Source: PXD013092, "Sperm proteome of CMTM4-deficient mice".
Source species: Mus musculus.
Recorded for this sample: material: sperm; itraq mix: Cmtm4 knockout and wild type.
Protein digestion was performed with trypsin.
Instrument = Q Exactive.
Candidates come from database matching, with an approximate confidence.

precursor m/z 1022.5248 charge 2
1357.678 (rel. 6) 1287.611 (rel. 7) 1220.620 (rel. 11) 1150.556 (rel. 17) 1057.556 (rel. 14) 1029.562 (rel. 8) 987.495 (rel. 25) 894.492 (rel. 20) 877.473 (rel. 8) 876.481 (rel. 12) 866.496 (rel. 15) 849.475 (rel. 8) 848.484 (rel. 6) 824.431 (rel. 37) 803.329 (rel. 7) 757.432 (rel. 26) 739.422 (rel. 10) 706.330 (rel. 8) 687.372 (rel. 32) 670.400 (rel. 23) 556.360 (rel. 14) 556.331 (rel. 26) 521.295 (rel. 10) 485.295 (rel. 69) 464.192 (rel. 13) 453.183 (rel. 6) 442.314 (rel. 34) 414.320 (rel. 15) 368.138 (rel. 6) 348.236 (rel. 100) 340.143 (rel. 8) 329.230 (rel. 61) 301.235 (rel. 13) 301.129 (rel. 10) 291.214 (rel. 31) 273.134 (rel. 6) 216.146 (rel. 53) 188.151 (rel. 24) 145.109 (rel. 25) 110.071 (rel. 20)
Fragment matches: 348.236 is y(2), 485.295 is y(3), 329.230 is b(2), 216.146 is b(1), 824.431 is y(6), 442.314 is b(3), 687.372 is y(5), 291.214 is y(1), 757.432 is b(6), 556.331 is y(4), 145.109 is intact tag, 987.495 is y(7), 188.151 is a(1), 670.400 is b(5), 110.071 is imm. H, 894.492 is b(7), 1150.556 is y(8), 866.496 is a(7), 414.320 is a(3), 556.360 is b(4), 1057.556 is b(8), 301.235 is a(2), 464.192 is int HYY, 876.481 is b(7)-H2O, 1220.620 is b(9), 739.422 is b(6)-H2O, 301.129 is int HY, 1029.562 is a(8), 340.143 is int HMA, 1287.611 is y(9), 1357.678 is b(10), 453.183 is int NNSH, 273.134 is int HY-CO
Peptide call: [+144.1021]-ALLNNSHYYHMAHGK[+144.1021], probability 99%
Calculated monoisotopic mass: 2043.0352 Da; Precursor error: -0.1 ppm